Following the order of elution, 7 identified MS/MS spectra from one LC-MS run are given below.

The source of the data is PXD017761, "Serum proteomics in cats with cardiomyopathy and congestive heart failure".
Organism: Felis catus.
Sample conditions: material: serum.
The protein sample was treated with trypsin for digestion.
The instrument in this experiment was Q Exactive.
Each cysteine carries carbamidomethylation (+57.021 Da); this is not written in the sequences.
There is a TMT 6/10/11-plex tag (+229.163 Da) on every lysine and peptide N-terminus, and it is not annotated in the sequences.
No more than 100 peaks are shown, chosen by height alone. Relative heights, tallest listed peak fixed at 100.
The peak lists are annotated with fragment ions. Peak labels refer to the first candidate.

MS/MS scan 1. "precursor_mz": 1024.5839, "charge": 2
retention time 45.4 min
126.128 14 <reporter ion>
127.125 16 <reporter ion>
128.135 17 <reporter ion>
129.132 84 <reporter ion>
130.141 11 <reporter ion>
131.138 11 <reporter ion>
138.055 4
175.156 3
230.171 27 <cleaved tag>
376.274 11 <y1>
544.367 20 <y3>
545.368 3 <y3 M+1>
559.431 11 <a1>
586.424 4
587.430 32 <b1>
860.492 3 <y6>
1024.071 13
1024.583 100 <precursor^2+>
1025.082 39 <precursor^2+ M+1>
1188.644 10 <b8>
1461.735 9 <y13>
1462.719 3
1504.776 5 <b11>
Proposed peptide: KPSGSSADTSQPAK, probability 90%
Mods: only the fixed ones | Elemental formula: C79[13C]12H153N20[15N]3O29 | Error: +0.7 ppm | Share of listed intensity explained: 94% | Cleavages seen: 4 of 13 | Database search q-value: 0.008

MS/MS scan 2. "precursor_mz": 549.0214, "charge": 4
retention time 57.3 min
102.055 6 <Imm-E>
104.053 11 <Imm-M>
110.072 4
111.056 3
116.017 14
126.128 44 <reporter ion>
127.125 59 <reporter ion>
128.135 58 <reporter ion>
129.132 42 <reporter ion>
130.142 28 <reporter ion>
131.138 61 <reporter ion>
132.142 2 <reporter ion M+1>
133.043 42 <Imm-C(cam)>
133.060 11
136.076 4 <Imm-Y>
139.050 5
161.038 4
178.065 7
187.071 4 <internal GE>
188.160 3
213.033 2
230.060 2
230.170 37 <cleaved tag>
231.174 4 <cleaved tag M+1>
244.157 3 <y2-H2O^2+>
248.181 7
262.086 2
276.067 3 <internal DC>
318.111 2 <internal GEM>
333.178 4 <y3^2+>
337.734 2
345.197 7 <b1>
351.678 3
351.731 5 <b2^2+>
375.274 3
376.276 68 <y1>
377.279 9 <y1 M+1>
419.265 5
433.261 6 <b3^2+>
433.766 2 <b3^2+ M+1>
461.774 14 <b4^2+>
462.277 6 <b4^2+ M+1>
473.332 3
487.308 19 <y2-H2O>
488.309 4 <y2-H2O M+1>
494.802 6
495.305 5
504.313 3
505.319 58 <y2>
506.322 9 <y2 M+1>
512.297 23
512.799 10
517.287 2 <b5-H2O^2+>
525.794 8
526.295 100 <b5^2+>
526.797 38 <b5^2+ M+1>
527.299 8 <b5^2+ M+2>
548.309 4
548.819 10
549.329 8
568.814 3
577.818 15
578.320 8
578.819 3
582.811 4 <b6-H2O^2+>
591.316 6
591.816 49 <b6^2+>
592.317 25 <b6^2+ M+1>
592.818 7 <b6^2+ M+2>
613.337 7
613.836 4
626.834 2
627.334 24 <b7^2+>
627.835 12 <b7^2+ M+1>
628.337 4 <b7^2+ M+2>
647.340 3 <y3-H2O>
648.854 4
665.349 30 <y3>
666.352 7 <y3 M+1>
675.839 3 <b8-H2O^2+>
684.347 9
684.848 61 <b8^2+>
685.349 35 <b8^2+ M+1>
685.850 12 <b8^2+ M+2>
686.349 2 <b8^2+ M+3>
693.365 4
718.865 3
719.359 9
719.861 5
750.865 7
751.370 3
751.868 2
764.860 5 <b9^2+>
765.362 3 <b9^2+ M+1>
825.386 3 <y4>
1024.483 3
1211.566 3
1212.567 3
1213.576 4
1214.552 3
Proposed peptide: DKYGEMADCCEK, probability 99%
Mods: only the fixed ones | Elemental formula: C83[13C]12H152N19[15N]3O30S3 | Error: +2.0 ppm | Share of listed intensity explained: 80% | Cleavages seen: 11 of 11 | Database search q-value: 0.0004

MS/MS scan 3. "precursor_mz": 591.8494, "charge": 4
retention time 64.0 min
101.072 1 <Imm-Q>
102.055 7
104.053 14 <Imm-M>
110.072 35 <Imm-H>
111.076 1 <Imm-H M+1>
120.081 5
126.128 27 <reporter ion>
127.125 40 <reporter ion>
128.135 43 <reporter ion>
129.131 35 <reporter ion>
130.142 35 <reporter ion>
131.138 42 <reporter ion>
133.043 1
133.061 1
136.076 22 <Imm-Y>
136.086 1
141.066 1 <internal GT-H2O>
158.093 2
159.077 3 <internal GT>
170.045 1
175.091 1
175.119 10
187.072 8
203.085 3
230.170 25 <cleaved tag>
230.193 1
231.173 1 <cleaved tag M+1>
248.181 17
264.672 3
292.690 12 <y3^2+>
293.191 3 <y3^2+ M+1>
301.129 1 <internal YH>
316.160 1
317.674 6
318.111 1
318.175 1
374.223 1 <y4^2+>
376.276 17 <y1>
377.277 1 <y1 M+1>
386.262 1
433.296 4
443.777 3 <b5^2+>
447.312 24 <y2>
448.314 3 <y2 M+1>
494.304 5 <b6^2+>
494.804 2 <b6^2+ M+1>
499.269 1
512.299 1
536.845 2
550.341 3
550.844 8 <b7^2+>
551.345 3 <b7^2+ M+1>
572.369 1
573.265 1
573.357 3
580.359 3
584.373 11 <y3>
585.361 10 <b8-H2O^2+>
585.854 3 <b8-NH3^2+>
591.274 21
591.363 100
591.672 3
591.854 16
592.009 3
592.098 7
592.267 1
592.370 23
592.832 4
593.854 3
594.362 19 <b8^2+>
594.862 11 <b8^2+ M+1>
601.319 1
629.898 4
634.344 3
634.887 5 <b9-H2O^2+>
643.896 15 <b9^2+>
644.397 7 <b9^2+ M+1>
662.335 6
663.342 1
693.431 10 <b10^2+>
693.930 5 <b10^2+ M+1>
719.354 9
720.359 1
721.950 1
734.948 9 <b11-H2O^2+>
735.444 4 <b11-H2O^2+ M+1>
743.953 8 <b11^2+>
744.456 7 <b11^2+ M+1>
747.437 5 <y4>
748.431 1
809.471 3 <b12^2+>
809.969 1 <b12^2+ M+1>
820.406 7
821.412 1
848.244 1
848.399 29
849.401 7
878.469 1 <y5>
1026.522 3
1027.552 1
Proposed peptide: GKGQGTLSVVTMYHAK, probability 99%
Mods: only the fixed ones | Elemental formula: C97[13C]12H181N24[15N]3O28S | Error: +3.4 ppm | Share of listed intensity explained: 61% | Cleavages seen: 11 of 15 | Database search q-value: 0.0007

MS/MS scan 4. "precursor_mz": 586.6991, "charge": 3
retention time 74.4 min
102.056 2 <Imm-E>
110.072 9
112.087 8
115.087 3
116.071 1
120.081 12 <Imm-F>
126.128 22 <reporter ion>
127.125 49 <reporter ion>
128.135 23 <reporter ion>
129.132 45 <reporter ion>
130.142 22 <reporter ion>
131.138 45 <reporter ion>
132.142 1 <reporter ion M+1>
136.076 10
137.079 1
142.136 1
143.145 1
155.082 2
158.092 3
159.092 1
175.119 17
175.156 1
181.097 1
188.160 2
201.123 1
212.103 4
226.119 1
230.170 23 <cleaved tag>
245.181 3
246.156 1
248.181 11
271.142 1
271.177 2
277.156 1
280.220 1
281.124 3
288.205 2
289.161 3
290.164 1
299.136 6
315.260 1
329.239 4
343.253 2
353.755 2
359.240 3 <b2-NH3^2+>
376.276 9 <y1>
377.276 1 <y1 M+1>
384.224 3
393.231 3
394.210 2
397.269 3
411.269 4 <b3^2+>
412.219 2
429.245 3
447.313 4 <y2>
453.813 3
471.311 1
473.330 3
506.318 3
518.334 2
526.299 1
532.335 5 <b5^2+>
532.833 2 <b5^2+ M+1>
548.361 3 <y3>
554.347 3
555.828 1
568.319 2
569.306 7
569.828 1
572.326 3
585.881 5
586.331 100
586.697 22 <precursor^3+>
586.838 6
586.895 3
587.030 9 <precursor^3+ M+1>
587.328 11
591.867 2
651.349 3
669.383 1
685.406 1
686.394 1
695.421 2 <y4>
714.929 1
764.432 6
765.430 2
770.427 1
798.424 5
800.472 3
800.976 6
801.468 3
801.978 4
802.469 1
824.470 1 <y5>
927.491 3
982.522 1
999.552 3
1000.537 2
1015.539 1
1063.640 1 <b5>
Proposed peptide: KFSIEFTAK, probability 99%
Mods: only the fixed ones | Elemental formula: C75[13C]12H139N14[15N]3O20 | Error: +3.3 ppm | Share of listed intensity explained: 48% | Cleavages seen: 6 of 8 | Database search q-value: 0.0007

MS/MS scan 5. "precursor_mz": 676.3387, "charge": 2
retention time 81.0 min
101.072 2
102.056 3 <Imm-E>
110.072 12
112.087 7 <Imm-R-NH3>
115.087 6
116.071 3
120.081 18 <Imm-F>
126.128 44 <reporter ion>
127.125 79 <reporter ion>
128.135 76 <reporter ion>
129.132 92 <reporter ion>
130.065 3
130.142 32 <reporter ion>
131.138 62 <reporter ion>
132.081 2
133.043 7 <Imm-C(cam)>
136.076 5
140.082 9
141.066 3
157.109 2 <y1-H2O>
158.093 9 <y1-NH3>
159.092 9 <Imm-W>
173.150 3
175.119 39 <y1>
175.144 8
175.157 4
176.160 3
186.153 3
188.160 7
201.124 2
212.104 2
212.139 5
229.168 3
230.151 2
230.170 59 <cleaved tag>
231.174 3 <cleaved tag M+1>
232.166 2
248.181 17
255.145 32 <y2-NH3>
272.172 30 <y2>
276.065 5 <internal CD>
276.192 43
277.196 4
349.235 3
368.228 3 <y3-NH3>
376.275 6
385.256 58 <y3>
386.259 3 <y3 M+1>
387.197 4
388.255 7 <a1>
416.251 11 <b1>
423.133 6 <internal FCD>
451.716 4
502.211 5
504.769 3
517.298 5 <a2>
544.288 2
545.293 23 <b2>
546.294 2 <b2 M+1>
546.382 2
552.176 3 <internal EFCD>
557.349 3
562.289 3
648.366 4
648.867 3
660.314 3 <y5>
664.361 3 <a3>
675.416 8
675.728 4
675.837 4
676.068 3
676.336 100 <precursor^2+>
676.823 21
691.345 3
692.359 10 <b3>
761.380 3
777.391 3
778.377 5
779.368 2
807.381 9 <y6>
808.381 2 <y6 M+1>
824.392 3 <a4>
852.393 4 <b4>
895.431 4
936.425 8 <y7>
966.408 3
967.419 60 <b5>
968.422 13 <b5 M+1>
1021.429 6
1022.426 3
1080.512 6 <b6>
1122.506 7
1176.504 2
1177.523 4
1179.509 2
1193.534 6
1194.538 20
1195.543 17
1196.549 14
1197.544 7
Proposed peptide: WEFCDIPR, probability 99%
Mods: only the fixed ones | Elemental formula: C59[13C]4H91N14[15N]O16S | Error: +2.6 ppm | Share of listed intensity explained: 73% | Cleavages seen: 7 of 7 | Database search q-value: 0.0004

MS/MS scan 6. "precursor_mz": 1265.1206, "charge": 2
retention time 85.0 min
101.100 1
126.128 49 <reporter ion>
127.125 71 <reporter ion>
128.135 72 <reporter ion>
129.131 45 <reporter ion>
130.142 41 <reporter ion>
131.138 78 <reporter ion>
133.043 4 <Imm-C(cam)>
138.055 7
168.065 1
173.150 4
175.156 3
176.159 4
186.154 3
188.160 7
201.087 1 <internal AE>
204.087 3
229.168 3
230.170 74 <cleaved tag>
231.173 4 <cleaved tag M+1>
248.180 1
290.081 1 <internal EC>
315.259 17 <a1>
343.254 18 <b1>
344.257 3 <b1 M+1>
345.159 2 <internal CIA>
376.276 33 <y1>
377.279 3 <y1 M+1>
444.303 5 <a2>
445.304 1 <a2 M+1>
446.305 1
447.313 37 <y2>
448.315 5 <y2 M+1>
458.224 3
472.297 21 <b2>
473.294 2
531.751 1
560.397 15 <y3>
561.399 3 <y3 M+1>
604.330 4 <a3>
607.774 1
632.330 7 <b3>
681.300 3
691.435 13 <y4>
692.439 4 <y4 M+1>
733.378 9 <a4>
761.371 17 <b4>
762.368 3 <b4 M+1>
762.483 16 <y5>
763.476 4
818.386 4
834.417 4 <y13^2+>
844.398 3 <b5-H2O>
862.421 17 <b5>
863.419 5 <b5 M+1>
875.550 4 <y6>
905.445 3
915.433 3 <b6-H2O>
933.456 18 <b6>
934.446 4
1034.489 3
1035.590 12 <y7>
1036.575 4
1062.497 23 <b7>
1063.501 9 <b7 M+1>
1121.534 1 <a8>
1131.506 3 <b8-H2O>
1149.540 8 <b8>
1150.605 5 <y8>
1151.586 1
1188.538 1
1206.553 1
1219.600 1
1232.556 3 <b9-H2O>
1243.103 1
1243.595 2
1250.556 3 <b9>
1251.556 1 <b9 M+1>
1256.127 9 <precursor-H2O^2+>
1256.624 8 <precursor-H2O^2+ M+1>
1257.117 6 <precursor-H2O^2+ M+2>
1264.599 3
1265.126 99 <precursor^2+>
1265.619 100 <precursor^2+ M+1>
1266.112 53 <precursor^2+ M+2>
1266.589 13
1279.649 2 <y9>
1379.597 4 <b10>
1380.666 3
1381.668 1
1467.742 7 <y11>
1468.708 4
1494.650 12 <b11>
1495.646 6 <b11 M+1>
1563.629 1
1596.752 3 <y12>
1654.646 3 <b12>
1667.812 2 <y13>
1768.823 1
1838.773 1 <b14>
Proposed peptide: IECETAESTEDCIAMIAK, probability 99%
Mods: only the fixed ones | Elemental formula: C99[13C]8H179N23[15N]2O38S3 | Error: +2.1 ppm | Share of listed intensity explained: 91% | Cleavages seen: 17 of 17 | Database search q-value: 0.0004

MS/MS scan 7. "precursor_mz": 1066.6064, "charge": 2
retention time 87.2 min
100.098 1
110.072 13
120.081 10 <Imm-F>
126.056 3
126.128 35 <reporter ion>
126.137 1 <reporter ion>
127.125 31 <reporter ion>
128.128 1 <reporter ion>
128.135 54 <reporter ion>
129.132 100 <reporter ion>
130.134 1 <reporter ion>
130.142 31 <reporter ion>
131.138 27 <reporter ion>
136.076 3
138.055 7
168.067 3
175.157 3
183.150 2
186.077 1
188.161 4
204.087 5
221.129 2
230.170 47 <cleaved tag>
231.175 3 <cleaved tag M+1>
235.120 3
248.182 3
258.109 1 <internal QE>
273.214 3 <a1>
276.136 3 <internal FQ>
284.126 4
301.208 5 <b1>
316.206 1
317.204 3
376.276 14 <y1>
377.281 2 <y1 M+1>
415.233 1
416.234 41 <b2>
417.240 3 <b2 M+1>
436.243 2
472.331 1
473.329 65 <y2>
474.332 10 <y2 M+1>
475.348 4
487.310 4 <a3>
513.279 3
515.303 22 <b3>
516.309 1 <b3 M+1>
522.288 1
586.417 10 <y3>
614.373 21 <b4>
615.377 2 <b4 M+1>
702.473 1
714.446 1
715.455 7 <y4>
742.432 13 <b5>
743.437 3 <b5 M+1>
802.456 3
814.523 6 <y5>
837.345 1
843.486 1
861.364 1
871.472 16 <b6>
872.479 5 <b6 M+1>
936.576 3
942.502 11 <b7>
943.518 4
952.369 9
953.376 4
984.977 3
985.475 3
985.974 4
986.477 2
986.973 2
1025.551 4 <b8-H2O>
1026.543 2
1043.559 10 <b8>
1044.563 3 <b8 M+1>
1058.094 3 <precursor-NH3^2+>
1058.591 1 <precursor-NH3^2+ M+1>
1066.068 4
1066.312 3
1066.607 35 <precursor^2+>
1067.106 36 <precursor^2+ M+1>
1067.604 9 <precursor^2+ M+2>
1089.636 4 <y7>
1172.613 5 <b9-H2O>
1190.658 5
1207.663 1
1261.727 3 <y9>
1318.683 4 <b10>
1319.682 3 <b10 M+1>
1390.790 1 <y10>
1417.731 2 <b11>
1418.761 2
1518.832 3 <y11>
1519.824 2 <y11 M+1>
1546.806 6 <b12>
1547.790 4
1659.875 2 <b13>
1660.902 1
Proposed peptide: ADVVQEATFQVELPK, probability 99%
Mods: only the fixed ones | Elemental formula: C91[13C]8H160N20[15N]2O29 | Error: +2.4 ppm | Share of listed intensity explained: 84% | Cleavages seen: 13 of 14 | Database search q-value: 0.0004